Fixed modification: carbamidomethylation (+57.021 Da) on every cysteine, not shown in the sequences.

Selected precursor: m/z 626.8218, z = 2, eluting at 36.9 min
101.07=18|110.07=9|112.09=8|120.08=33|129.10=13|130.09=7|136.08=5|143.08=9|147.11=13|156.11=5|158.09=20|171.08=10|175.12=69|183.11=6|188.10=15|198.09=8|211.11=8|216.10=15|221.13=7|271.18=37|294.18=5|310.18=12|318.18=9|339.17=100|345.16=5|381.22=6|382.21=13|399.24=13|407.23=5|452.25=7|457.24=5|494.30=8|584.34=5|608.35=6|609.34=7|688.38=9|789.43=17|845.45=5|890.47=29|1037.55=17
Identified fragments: 110.07 = Imm-H | 120.08 = Imm-F | 129.10 = y1-H2O | 130.09 = y1-NH3 | 147.11 = y1 | 188.10 = a2 | 198.09 = b2-H2O | 216.10 = b2 | 294.18 = y2 | 345.16 = b3-H2O | 494.30 = y4 | 688.38 = y6 | 789.43 = y7 | 890.47 = y8 | 1037.55 = y9
Possible identities: {"NTFTTGHSLFK": "99%"}
Mods: none | Formula: C57H85N15O17 | Precursor error: +3.4 ppm | Matched intensity: 34% | Cleavages seen: 7 of 10 | Precursor neutral mass: 1251.629 Da

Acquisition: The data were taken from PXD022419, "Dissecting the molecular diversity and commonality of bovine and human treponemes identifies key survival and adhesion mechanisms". Sample details: organism: Treponema phagedenis; material: cell pellet. The digestion used trypsin. MS used: Q Exactive.